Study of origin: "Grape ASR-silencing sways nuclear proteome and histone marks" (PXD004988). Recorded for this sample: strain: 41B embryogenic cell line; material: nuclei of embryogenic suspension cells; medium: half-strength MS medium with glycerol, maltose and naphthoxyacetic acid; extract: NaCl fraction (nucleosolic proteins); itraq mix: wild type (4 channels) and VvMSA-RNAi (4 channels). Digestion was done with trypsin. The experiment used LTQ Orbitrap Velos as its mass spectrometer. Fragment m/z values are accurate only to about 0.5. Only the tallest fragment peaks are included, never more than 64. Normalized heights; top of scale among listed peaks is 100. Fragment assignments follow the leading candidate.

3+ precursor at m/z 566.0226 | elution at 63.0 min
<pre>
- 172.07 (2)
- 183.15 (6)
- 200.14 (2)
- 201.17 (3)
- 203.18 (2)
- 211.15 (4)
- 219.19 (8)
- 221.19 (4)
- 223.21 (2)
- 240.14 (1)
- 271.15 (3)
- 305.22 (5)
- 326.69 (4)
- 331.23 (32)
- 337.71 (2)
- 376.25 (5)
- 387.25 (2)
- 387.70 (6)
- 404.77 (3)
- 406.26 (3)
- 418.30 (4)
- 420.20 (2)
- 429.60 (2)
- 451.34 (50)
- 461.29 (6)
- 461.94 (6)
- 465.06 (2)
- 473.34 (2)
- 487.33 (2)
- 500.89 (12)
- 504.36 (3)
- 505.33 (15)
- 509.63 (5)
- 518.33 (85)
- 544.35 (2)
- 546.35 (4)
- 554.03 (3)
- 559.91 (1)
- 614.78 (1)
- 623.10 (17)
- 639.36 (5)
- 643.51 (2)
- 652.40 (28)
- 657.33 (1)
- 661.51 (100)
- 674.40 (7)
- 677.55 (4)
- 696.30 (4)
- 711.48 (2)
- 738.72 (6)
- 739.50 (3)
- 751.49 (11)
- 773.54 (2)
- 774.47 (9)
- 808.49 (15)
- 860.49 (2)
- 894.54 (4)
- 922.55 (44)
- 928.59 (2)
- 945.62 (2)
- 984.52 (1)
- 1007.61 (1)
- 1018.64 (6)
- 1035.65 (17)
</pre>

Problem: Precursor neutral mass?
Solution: 1695.046 Da, calculated as (m/z − 1.00728) × 3.

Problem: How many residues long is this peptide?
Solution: The peptide is 10 residues long.

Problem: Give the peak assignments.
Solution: 451.34 = y1 +K[iTRAQ8plex] | 661.51 = y3 +PL | 331.23 = y3^2 | 774.47 = y4 +L | 945.62 = y6 +GN | 406.26 = b1 +[iTRAQ8plex]-T | 505.33 = b2 +V | 652.40 = b3 +F | 751.49 = b4 +V | 808.49 = b5 +G | 404.77 = b5^2 | 922.55 = b6 +N | 461.94 = b6^2 | 1035.65 = b7 +L | 518.33 = b7^2 | 623.10 = b9^2 +PL | 928.59 = y6-NH3 | 1018.64 = b7-NH3

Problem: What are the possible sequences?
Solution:
- [iTRAQ8plex]-TVFVGNLPLK[iTRAQ8plex]	0.99

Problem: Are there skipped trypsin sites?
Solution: Missed sites: 0.